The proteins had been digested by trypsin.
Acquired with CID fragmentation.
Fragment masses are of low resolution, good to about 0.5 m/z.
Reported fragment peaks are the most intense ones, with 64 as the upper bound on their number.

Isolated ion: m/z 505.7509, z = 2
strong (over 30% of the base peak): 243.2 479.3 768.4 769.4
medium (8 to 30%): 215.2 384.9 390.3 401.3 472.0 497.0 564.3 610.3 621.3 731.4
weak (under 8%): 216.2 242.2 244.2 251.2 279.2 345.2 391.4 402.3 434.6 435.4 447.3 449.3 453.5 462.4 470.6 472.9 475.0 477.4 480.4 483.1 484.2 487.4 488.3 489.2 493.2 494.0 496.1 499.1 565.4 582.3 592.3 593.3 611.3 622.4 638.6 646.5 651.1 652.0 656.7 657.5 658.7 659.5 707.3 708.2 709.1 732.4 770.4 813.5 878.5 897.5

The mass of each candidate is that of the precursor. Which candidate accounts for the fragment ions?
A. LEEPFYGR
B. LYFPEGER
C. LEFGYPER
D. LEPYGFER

C, peptide LEFGYPER.

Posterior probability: 99%
Fragment ions:
  215.2 a2
  243.2 b2
  384.9 y6++
  390.3 b3
  391.4 b3 iso1
  401.3 y3
  402.3 y3 iso1
  447.3 b4
  449.3 y7++
  497.0 precursor-H2O++
  564.3 y4
  565.4 y4 iso1
  582.3 a5
  592.3 b5-H2O
  610.3 b5
  611.3 b5 iso1
  621.3 y5
  622.4 y5 iso1
  768.4 y6
  769.4 y6 iso1
  897.5 y7